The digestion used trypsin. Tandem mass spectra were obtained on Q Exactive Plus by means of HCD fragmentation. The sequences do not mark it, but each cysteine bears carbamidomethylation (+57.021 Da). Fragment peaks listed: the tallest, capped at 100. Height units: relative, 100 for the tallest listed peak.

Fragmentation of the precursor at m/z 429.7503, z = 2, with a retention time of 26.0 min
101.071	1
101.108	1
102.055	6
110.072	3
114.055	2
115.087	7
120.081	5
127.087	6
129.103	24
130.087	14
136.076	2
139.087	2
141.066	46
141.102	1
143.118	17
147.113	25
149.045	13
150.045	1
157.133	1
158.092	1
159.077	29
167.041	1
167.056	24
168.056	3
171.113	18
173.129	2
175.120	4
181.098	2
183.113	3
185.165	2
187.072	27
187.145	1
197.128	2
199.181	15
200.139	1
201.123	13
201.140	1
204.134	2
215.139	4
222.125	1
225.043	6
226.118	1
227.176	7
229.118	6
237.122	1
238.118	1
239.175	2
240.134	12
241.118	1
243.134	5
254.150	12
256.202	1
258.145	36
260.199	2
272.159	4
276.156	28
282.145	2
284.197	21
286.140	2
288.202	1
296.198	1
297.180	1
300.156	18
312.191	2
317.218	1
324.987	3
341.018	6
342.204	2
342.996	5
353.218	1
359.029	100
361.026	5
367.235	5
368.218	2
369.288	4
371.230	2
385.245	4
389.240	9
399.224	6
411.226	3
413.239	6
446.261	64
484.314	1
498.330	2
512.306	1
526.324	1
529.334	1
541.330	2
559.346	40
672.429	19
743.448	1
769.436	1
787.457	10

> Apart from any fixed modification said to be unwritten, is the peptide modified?
No, none to report.

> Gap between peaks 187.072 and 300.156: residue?
The peaks are 113.084 apart, matching leucine or isoleucine (L/I) with residue mass 113.084.

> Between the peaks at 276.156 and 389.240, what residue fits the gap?
The gap amounts to 113.084; the matching residue is leucine or isoleucine (L/I) at residue mass 113.084.

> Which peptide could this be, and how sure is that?
ADLLGLEK - 99%

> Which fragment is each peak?
101.108: imm K
102.055: imm E
129.103: y_1-H2O
130.087: y_1-NH3
143.118: LG-CO internal
147.113: y_1
159.077: a_2
171.113: LG internal
187.072: b_2
199.181: LL-CO internal
201.123: DL-CO internal
215.139: LE-CO internal
227.176: LL internal
229.118: DL internal
243.134: LE internal
258.145: y_2-H2O
272.159: a_3
276.156: y_2
282.145: b_3-H2O
284.197: LLG internal
300.156: b_3
342.204: DLL internal
371.230: y_3-H2O
385.245: a_4
389.240: y_3
399.224: DLLG internal
413.239: b_4
446.261: y_4
541.330: y_5-H2O
559.346: y_5
672.429: y_6
787.457: y_7